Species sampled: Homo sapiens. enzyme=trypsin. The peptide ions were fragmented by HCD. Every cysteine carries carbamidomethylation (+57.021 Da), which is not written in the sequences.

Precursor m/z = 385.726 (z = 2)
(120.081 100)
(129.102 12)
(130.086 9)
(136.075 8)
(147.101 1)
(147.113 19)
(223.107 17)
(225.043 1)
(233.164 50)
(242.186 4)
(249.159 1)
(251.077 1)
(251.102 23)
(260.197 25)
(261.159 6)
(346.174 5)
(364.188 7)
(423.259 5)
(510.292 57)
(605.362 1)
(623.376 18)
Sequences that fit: {"FISYLK": "98%"}
Intensity explained: 99%
Interpreted peaks: 147.113 y1, 260.197 y2, 423.259 y3, 510.292 y4, 623.376 y5, 261.159 b2, 129.102 y1-H2O, 130.086 y1-NH3, 242.186 y2-H2O, 605.362 y5-H2O, 233.164 a2, 223.107 SY-CO internal, 251.102 SY internal, 346.174 ISY-H2O internal, 364.188 ISY internal, 120.081 immonium F, 136.075 immonium Y